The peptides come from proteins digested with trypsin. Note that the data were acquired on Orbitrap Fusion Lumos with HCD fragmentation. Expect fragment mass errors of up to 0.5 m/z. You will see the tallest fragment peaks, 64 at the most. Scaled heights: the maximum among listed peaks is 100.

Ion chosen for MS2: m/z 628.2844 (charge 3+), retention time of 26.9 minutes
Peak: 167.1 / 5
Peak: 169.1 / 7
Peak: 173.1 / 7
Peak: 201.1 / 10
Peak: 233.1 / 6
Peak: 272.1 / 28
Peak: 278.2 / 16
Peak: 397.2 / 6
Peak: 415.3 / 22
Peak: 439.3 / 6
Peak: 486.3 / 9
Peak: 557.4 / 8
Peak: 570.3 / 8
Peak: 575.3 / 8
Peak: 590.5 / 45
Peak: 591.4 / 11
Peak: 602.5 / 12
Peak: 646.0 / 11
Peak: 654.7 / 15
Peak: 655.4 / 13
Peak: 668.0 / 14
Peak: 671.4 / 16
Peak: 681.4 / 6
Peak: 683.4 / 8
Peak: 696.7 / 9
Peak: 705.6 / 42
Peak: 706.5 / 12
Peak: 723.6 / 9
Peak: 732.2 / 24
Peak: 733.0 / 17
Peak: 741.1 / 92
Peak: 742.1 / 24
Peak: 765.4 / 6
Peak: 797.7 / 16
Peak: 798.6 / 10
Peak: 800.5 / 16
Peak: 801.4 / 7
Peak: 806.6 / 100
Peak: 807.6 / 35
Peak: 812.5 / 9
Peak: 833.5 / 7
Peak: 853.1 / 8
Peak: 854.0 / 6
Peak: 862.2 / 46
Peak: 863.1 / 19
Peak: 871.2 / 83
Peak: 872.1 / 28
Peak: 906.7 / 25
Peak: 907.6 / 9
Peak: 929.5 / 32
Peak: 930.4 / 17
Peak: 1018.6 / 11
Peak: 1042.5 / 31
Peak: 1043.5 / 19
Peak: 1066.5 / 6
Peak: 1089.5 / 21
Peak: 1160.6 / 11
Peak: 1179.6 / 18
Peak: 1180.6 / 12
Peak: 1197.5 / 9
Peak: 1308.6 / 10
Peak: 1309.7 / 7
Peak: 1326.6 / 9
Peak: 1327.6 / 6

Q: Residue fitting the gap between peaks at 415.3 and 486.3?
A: For a gap of 71.0, the match is alanine (A), with residue mass 71.0.

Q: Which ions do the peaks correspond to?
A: 272.1 b3, 278.2 y2, 397.2 y3-H2O, 415.3 y3, 486.3 y4, 557.4 y5, 575.3 b6, 590.5 y10++, 646.0 y11-H2O++, 654.7 y11++ or b12-H2O++, 671.4 y6, 705.6 y12++, 741.1 y13++, 800.5 y7, 801.4 y7 isotope, 806.6 y14++, 871.2 y15++, 906.7 y16++, 929.5 y8, 930.4 y8 isotope, 1042.5 y9, 1043.5 y9 isotope, 1179.6 y10, 1180.6 y10 isotope, 1308.6 y11, 1309.7 y11 isotope, 1326.6 b12, 1327.6 b12 isotope

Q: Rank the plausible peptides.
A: AAEMATEHLEENAAHMK (prob. 0.99)